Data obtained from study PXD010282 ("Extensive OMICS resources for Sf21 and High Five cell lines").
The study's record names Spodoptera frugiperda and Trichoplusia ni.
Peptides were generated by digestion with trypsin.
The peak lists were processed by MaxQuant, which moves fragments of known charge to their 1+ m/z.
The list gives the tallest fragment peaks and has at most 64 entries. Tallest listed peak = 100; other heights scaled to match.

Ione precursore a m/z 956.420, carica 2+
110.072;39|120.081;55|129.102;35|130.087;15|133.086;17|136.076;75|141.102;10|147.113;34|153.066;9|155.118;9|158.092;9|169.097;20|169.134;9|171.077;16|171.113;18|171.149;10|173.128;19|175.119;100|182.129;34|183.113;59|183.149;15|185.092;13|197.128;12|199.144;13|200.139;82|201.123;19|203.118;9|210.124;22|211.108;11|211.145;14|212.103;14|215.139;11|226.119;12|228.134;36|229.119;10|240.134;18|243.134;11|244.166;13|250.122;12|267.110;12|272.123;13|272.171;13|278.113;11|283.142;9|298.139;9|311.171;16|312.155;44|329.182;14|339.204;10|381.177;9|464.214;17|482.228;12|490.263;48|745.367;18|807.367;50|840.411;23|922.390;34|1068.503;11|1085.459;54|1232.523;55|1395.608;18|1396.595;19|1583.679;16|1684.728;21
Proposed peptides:
1) QVTSTYFYDMADSLDR (probable, 90%)
PTMs: none
Elemental formula: C83H122N20O30S
Intensity explained: 57%
Cleavages seen: 8 of 15
Matched peaks: 120.081 -> Imm-F | 136.076 -> Imm-Y | 158.092 -> y1-NH3 | 173.128 -> internal VT-CO | 175.119 -> y1 | 183.113 -> internal VT-H2O | 200.139 -> a2 | 201.123 -> internal VT | 210.124 -> b2-H2O | 211.108 -> b2-NH3 | 228.134 -> b2 | 229.119 -> internal LD | 311.171 -> b3-H2O | 312.155 -> b3-NH3 | 329.182 -> b3 | 490.263 -> y4 | 807.367 -> y7 | 922.390 -> y8 | 1085.459 -> y9 | 1232.523 -> y10 | 1583.679 -> y13 | 1684.728 -> y14